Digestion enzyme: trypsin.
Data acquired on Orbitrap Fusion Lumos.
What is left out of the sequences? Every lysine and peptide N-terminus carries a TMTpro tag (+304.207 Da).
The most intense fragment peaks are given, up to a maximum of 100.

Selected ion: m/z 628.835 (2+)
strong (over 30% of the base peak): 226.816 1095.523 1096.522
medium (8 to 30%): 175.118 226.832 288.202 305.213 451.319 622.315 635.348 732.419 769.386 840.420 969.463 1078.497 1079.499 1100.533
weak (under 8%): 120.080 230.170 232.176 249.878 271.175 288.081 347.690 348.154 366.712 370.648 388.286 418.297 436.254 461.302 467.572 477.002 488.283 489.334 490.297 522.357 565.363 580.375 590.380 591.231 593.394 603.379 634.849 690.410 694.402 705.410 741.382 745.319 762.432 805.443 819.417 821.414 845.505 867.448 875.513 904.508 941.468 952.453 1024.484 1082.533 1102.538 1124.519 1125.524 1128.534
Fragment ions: 175.118: y1; 288.202: y2; 488.283: y4; 635.348: y5; 821.414: y7; 436.254: b1; 622.315: b3; 769.386: b4; 840.420: b5; 969.463: b6; 271.175: y2-NH3; 941.468: a6; 348.154: int EFA; 120.080: imm F; 305.213: whole tag
Sequence: MGEFAELR
Estimated confidence: 99%
Modifications: only the fixed ones
Formula: C49[13C]7H90N12[15N]2O16S
Monoisotopic mass: 1255.6555 Da
Explained intensity: 30%
Bonds covered: 6 of 7
Likely interfering peptide: ATIDGLENM(ox)NSPEMVAAK (4+), giving 451.319: y1; 522.357: y2; 590.380: b3; 593.394: y3; 705.410: b4; 762.432: b5; 875.513: b6